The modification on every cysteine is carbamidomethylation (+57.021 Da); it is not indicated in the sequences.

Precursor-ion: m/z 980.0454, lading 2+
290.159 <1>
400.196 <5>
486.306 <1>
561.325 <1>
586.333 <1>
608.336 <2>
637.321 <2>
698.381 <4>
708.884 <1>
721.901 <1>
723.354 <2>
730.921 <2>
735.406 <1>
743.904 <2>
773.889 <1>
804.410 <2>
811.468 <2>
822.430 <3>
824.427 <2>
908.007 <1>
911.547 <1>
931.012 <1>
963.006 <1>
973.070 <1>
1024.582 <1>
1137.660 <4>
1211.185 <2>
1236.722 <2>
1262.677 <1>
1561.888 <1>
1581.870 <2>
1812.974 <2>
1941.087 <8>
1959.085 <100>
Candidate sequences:
1. VWNVHSVLNVLHSLVDK [0.99]
Modified residues: none
Molecular formula: C90H143N25O24
Precursor mass error: +1.3 ppm
Share of listed intensity explained: 80%
Cleavages seen: 9 of 16
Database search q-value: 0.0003
Source protein: Eukaryotic translation initiation factor 3 subunit L (Eif3l, Q8QZY1)
Position in protein: 221-237
Protein's organism: Mus musculus
Neutral mass: 1958.076 Da
Explained peaks: b3 (400.20); y5 (561.33); y6 (698.38); y13-H2O^2 (721.90); b6 (723.35); y13^2 (730.92); b7-H2O (804.41); y7 (811.47); b7 (822.43); y9 (1024.58); y10 (1137.66); y11 (1236.72); b14-NH3 (1581.87); b16 (1812.97); parent (1959.09)

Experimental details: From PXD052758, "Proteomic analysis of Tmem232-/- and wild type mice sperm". Source organism: Mus musculus. Experimental condition: material: sperm from caudal epididymis; time: 8 weeks old; multiplexed genotypes: Tmem232 knockout and wild type. The digest was prepared with trypsin. MS instrument: timsTOF Pro. Fragment m/z values are singly charged equivalents where a charge could be assigned, and as recorded otherwise.